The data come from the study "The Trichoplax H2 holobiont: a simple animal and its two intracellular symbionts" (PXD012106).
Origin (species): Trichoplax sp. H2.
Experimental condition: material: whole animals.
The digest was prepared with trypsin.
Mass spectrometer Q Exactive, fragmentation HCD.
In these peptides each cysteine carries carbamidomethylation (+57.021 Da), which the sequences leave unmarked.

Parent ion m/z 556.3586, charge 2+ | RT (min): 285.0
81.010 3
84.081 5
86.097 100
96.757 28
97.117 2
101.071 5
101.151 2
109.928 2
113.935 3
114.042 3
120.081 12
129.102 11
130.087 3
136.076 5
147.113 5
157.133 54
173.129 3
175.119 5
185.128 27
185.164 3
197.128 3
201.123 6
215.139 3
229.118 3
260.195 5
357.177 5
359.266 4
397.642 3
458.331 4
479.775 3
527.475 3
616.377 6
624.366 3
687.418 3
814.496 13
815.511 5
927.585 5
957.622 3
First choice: ALLDQLVVLK
Posterior probability: 99%
Competing matches: -
PTMs: none; Monoisotopic mass: 1110.7012 Da; Precursor error: +1.3 ppm; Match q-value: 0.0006; Neutral mass: 1110.703 Da
Fragment matches: 86.097 (immonium L/I) | 157.133 (a2+) | 185.128 (b2+) | 814.496 (y7+) | 129.102 (y1-H2O+) | 201.123 (int LD-CO) | 927.585 (y8+) | 84.081 (immonium K-NH3) | 147.113 (y1+) | 357.177 (int LDQ) | 260.195 (y2+) | 101.071 (immonium Q) | 458.331 (y4+) | 359.266 (y3+) | 130.087 (y1-NH3+) | 229.118 (int LD)